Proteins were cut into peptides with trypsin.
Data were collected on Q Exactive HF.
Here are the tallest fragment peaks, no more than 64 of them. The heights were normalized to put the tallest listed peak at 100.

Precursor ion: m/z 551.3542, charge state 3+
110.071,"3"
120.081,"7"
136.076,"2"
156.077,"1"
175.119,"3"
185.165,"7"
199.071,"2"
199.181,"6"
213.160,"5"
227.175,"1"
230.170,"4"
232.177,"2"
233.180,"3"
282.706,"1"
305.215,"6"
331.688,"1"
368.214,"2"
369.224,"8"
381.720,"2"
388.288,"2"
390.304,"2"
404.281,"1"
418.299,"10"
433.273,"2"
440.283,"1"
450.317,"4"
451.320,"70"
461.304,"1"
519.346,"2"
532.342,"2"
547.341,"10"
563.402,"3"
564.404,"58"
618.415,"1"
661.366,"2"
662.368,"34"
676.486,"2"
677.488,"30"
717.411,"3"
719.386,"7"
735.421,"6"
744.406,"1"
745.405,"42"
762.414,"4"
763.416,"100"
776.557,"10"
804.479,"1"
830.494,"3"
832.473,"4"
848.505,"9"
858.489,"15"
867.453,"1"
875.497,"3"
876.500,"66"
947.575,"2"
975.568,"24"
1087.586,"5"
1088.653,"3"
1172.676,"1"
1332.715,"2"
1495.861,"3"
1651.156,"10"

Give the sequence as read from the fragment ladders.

In neutral form, the 3+ precursor at m/z 551.3542 has a mass of 1651.041 Da.

y series | from C-terminus | start H2O + H+ (19.018):
y1 451.320: +432.302 = K(+304.21)
y2 564.404: +113.084 = L/I
y3 677.488: +113.084 = L/I
y4 776.557: +99.069 = V
Delta mass, final y ion to intact peptide (MH+): 875.49 = an unassigned stretch

The b series goes from the N-terminus, and its starting value is a proton (1.007):
b1 418.299: +417.292 = L/I with the terminal +304.21
b2 547.341: +129.042 = E
b3 662.368: +115.027 = D
b4 763.416: +101.048 = T
b5 876.500: +113.084 = L/I
b6 975.568: +99.068 = V
b7 1088.653: +113.085 = L/I
What remains between the final b ion and the whole peptide (MH+, less water)? 545.38 = a gap that fits K(+304.21) + L/I (order open)

The peptide comes out as [+304.2071]-LEDTIVLIK[+304.2071], calculated mass 1651.042 Da. These steps cannot tell L from I.

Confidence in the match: 0.99
Fragment matches: 185.17 [internal-IV-CO]; 199.18 [internal-LI-CO]; 213.16 [internal-IV]; 227.18 [internal-LI]; 282.71 [y2(2+)]; 305.22 [tag ion]; 390.30 [a1]; 418.30 [b1]; 451.32 [y1]; 519.35 [a2]; 547.34 [b2]; 564.40 [y2]; 662.37 [b3]; 677.49 [y3]; 735.42 [a4]; 745.41 [b4-H2O]; 763.42 [b4]; 776.56 [y4]; 848.51 [a5]; 858.49 [b5-H2O]; 876.50 [b5]; 947.58 [a6]; 975.57 [b6]; 1088.65 [b7]